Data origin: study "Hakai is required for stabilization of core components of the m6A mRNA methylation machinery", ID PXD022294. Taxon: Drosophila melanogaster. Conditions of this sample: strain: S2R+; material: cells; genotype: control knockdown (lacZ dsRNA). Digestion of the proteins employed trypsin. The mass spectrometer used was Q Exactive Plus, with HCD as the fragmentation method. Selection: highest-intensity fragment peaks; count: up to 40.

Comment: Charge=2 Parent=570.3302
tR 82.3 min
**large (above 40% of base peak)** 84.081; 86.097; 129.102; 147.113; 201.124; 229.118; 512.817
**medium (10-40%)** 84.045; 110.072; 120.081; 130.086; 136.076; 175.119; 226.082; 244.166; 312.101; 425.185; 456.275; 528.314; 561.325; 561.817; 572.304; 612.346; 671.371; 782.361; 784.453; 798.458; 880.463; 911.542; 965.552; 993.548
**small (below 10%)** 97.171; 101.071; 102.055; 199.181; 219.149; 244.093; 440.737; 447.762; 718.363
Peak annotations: y1 147.11, y5 528.31, y7 798.46, y8 911.54, y8++ 456.28, y9++ 512.82, b2 229.12, b5 612.35, b8 880.46, b8++ 440.74, b9 993.55, y1-H2O 129.10, y1-NH3 130.09, y8-NH3++ 447.76, a2 201.12, a9 965.55, parent-H2O++ 561.33, parent-NH3++ 561.82, imm(K-NH3) 84.08, imm(L/I) 86.10
Rank 1: DLLNRPNGLK (confident)
Mods: none; Elemental formula: C49H86N16O15; Calculated monoisotopic mass: 1138.6459 Da; Backbone bonds with an ion: 6 of 9; Protein match: Proteasome-associated protein ECM29 homolog (CG8858, Q9V677); Protein's organism: Drosophila melanogaster; Neutral mass: 1138.646 Da; Order not shown by the fragments: N4-R5, P6-G8